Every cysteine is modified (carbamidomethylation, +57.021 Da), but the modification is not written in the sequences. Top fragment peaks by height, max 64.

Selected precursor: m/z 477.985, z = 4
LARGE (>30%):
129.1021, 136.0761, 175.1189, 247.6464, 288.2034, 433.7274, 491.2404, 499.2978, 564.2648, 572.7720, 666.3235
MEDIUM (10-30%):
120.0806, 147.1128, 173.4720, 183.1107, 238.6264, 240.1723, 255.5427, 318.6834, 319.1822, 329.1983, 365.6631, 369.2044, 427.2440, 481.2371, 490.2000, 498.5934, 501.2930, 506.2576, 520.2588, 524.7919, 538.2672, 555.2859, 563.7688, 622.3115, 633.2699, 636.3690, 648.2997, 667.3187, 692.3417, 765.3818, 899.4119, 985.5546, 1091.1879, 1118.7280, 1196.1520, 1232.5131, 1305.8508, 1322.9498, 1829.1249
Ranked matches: {"[Formyl]-ITHTGQVYDEKDYRR": "75%"}
Measured neutral mass: 1907.911 Da
Marked peaks:
175.1189 → y1+
247.6464 → y3++
369.2044 → y5++
433.7274 → y6++
491.2404 → y7++
572.7720 → y8++
622.3115 → y9++
481.2371 → b4+
538.2672 → b5+
666.3235 → b6+
765.3818 → b7+
563.7688 → y8-H2O++
564.2648 → y8-NH3++
520.2588 → b5-H2O+
648.2997 → b6-H2O+
136.0761 → imm Y

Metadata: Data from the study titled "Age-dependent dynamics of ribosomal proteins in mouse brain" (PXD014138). The sample is from Mus musculus. Recorded for this sample: strain: CD-1 IGS. Protein cleavage by trypsin. Spectrometer: Orbitrap Fusion.